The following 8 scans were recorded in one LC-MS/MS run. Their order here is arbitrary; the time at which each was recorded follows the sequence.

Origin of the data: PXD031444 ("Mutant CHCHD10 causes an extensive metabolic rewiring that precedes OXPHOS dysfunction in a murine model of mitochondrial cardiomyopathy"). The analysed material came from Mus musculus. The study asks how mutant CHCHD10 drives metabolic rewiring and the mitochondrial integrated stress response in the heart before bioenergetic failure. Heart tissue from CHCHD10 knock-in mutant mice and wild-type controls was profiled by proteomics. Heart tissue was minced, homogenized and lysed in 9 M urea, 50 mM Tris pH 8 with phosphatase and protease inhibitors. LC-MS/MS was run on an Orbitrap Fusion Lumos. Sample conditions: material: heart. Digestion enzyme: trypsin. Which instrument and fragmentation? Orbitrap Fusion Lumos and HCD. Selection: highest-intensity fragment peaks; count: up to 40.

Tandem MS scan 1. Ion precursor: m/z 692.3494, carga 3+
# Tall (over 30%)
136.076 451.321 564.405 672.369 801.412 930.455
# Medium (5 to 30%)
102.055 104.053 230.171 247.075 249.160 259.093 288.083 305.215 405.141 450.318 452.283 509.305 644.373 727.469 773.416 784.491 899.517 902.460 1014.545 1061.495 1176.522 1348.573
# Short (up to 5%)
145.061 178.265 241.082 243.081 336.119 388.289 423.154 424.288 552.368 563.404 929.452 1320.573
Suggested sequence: [TMTpro]-FGYEEMDN[Deamidated]GYLK[TMTpro] [high]
Peak labels: 102.055 is E immonium, 104.053 is M immonium, 136.076 is Y immonium, 241.082 is internal-EE-H2O, 247.075 is internal-MD, 259.093 is internal-EE, 288.083 is internal-DN[Deamidated]G, 305.215 is intact tag, 336.119 is internal-N[Deamidated]GY, 424.288 is a1, 451.321 is y1, 452.283 is b1, 509.305 is b2, 564.405 is y2, 644.373 is a3, 672.369 is b3, 727.469 is y3, 773.416 is a4, 784.491 is y4, 801.412 is b4, 899.517 is y5, 902.460 is a5, 930.455 is b5, 1014.545 is y6, 1061.495 is b6, 1176.522 is b7, 1320.573 is a9, 1348.573 is b9
RT: 69.5 min

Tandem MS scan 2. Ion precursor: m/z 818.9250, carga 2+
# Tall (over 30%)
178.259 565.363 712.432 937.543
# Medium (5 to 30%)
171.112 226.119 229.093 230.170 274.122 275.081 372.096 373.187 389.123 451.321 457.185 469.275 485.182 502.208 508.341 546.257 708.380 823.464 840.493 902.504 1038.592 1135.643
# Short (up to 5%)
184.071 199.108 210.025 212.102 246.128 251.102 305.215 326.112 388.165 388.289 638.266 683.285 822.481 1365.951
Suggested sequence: LC[Carbamidomethyl]NNPTPQFGGK[TMTpro] [high]
Peak labels: 171.112 is internal-PT-CO, 199.108 is internal-PT, 212.102 is internal-NP, 226.119 is internal-PQ, 229.093 is internal-NN, 246.128 is a2, 274.122 is b2, 275.081 is internal-C[Carbamidomethyl]N, 305.215 is intact tag, 373.187 is internal-PQF, 388.165 is b3, 389.123 is internal-C[Carbamidomethyl]NN, 451.321 is y1, 469.275 is y6(2+), 485.182 is b4-NH3, 502.208 is b4, 508.341 is y2, 565.363 is y3, 683.285 is b6-NH3, 712.432 is y4, 823.464 is y5-NH3, 840.493 is y5, 937.543 is y6, 1038.592 is y7, 1135.643 is y8
RT: 33.9 min

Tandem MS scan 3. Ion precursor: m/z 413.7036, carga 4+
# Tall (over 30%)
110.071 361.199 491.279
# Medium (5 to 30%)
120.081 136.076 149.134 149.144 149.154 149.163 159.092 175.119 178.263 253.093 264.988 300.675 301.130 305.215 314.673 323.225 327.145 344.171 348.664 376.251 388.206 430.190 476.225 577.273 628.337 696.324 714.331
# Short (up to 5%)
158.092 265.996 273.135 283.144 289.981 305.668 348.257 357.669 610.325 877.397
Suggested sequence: [TMTpro]-ADHFYHTDWR [high]
Peak labels: 110.071 is H immonium, 120.081 is F immonium, 136.076 is Y immonium, 158.092 is y1-NH3, 159.092 is W immonium, 175.119 is y1, 253.093 is internal-DH, 273.135 is internal-YH-CO, 301.130 is internal-YH, 305.215 is intact tag, 305.668 is b3-H2O(2+), 314.673 is b3(2+), 344.171 is y2-NH3, 348.257 is a1, 348.664 is y5-H2O(2+), 357.669 is y5(2+), 361.199 is y2, 376.251 is b1, 388.206 is b4(2+), 476.225 is y3, 491.279 is b2, 577.273 is y4, 610.325 is b3-H2O, 628.337 is b3, 696.324 is y5-H2O, 714.331 is y5, 877.397 is y6
RT: 31.8 min

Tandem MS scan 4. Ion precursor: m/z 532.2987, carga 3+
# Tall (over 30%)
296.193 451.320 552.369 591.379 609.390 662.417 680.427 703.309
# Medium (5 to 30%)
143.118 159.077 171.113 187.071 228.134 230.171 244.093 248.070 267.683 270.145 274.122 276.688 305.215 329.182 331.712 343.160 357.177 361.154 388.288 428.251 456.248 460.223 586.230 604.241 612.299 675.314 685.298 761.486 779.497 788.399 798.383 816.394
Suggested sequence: LGGEVSC[Carbamidomethyl]LVAGTK[TMTpro] [high]
Peak labels: 143.118 is a2, 159.077 is internal-GT, 171.113 is b2, 187.071 is internal-GE, 228.134 is b3, 244.093 is internal-GGE, 248.070 is internal-SC[Carbamidomethyl], 267.683 is y2-H2O(2+), 274.122 is internal-C[Carbamidomethyl]L, 276.688 is y2(2+), 296.193 is y3-H2O(2+), 305.215 is intact tag, 329.182 is a4, 331.712 is y4-H2O(2+), 343.160 is internal-GGEV, 357.177 is b4, 361.154 is internal-SC[Carbamidomethyl]L, 428.251 is a5, 451.320 is y1, 456.248 is b5, 460.223 is internal-VSC[Carbamidomethyl]L, 552.369 is y2, 591.379 is y3-H2O, 609.390 is y3, 662.417 is y4-H2O, 675.314 is a7, 680.427 is y4, 685.298 is b7-H2O, 703.309 is b7, 761.486 is y5-H2O, 779.497 is y5, 788.399 is a8, 798.383 is b8-H2O, 816.394 is b8
RT: 51.7 min

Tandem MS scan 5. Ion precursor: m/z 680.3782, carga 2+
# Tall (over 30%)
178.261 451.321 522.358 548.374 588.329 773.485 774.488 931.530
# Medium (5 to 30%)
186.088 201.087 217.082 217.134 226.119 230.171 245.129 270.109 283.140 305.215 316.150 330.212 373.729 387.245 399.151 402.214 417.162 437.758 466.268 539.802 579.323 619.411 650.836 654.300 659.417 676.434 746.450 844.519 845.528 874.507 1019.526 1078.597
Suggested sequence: AESEVAPGAPK[TMTpro] [high]
Peak labels: 201.087 is b2, 226.119 is internal-APG, 270.109 is b3-H2O, 305.215 is intact tag, 316.150 is internal-SEV, 387.245 is y5(2+), 399.151 is b4-H2O, 417.162 is b4, 451.321 is y1, 548.374 is y2, 619.411 is y3, 676.434 is y4, 773.485 is y5, 844.519 is y6
RT: 18.9 min

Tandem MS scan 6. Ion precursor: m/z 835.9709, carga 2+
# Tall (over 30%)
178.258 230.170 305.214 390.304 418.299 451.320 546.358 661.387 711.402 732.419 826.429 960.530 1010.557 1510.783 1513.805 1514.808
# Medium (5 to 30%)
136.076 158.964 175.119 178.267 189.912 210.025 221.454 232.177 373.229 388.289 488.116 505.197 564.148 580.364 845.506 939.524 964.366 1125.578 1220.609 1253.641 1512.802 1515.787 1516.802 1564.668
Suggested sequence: [TMTpro]-IQDAIDMEK[TMTpro] [high]
Peak labels: 305.214 is intact tag, 390.304 is a1, 418.299 is b1, 451.320 is y1, 546.358 is b2, 580.364 is y2, 661.387 is b3, 711.402 is y3, 732.419 is b4, 826.429 is y4, 845.506 is b5, 939.524 is y5, 960.530 is b6, 1010.557 is y6, 1125.578 is y7, 1220.609 is b8, 1253.641 is y8
RT: 61.5 min

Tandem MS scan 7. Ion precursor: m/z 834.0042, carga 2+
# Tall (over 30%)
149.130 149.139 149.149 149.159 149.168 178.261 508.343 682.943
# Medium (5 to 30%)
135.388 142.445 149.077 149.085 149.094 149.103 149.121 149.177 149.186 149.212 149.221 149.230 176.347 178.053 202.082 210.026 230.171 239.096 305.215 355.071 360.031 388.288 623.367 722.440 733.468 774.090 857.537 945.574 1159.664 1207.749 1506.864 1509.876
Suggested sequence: SNTPIK[TMTpro]VDGK[TMTpro] [high]
Peak labels: 202.082 is b2, 305.215 is intact tag, 508.343 is y2, 623.367 is y3, 682.943 is y7(2+), 722.440 is y4, 733.468 is y8(2+), 857.537 is internal-PIK[TMTpro]VD, 945.574 is b6, 1159.664 is b8
RT: 28.1 min

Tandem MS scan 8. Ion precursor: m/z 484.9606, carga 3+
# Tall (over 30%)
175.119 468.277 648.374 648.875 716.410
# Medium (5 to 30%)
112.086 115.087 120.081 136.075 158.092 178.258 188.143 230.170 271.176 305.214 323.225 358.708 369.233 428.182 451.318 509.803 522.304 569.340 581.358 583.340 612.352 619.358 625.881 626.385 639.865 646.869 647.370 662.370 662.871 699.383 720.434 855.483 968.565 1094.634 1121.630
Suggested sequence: [TMTpro]-YLRPPSFLR [high]
Peak labels: 112.086 is R-NH3 immonium, 120.081 is F immonium, 136.075 is Y immonium, 158.092 is y1-NH3, 175.119 is y1, 271.176 is y2-NH3, 305.214 is intact tag, 358.708 is y6(2+), 369.233 is b3(2+), 468.277 is b1, 509.803 is b6(2+), 522.304 is y4, 581.358 is b2, 583.340 is b7(2+), 619.358 is y5, 699.383 is y6-NH3, 716.410 is y6, 720.434 is b3-NH3, 855.483 is y7-NH3, 968.565 is y8-NH3
RT: 60.4 min